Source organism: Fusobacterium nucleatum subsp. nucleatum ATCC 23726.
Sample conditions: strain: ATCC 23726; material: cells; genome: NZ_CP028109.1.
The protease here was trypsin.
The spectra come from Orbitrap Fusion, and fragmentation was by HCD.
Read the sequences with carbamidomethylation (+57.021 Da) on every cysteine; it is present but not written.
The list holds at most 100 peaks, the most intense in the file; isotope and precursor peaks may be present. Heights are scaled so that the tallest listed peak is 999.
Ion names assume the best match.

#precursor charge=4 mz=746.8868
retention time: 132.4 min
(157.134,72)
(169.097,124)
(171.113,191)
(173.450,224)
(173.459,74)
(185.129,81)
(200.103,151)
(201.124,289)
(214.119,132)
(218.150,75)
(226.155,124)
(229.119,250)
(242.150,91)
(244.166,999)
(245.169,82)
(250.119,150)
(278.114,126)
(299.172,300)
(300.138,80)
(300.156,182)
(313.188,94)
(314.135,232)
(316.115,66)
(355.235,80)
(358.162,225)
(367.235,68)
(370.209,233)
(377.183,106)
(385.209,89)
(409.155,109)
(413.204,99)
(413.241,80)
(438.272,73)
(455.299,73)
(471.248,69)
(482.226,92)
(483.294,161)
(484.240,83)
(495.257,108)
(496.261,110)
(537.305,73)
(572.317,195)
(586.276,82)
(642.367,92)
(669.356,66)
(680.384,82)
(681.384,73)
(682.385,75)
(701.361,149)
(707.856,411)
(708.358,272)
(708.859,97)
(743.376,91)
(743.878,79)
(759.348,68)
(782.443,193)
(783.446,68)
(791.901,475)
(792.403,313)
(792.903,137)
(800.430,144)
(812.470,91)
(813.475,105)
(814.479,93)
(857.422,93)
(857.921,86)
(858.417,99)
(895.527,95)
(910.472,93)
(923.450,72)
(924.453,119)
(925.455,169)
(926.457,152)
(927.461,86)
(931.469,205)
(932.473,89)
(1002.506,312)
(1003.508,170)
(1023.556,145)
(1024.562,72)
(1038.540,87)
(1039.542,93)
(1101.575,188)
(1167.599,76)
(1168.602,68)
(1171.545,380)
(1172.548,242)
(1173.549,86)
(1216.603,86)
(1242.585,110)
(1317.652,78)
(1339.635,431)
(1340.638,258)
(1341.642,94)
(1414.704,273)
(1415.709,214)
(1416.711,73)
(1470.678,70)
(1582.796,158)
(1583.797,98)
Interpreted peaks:
244.166 → y2+
572.317 → y5+
701.361 → y6+
800.430 → y7+
931.469 → y8+
1002.506 → y9+
1101.575 → y10+
1216.603 → y11+
1317.652 → y12+
1414.704 → y13+
707.856 → y13++
743.376 → y14++
1582.796 → y15+
791.901 → y15++
857.422 → y16++
171.113 → b2+
299.172 → b3+
370.209 → b4+
483.294 → b5+
782.443 → b8+
895.527 → b9+
226.155 → y2-H2O+
455.299 → a5+
300.138 → MPA internal
300.156 → LDA internal
313.188 → IQA internal
314.135 → PTD internal
377.183 → VNY internal
409.155 → NYM internal
413.204 → PTDV internal
413.241 → ALLD internal
482.226 → PAPTD internal
484.240 → PTDVA internal
245.169 → y2+ M+1
708.358 → y13++ M+1
708.859 → y13++ M+2
743.878 → y14++ M+1
783.446 → b8+ M+1
792.403 → y15++ M+1
792.903 → y15++ M+2
857.921 → y16++ M+1
858.417 → y16++ M+2
932.473 → y8+ M+1
1003.508 → y9+ M+1
1415.709 → y13+ M+1
1416.711 → y13+ M+2
1583.797 → y15+ M+1
Candidate: GIQALLDAIVNYMPAPTDVAMVEGRDPK
Chance of being right: 99%
Elemental formula: C131H214N34O41S2
Calculated mass: 2983.5147 Da
Precursor mass error: +1.1 ppm
Explained intensity: 56%
Cleavages seen: 19 of 27
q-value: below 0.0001
Source protein: Elongation factor G (fusA, Q8R602)
Location: 268-295
Protein's organism: Fusobacterium nucleatum
Stretches of unproven order: G1-I2, L6-A8, V10-Y12, G24-D26, P27-K28